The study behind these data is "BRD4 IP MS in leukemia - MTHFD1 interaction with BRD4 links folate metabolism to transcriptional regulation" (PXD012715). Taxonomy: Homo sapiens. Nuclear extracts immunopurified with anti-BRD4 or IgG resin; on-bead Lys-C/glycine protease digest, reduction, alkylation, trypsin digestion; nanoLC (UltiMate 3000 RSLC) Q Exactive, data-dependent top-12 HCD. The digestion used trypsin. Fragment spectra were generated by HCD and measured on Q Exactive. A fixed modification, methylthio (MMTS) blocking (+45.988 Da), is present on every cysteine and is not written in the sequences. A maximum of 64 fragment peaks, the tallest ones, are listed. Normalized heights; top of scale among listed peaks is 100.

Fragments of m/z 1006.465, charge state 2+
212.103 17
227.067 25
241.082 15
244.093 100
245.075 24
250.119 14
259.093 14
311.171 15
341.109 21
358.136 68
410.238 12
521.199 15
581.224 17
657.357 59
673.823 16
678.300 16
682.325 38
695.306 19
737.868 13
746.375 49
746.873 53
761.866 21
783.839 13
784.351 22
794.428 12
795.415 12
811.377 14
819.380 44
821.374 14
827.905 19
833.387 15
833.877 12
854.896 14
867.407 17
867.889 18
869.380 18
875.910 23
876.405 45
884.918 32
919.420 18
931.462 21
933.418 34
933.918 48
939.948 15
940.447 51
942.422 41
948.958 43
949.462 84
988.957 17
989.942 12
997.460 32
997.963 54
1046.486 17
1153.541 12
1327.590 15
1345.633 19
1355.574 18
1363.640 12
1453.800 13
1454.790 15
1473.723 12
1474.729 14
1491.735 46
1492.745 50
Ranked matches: not identified
Observed mass: 2010.915 Da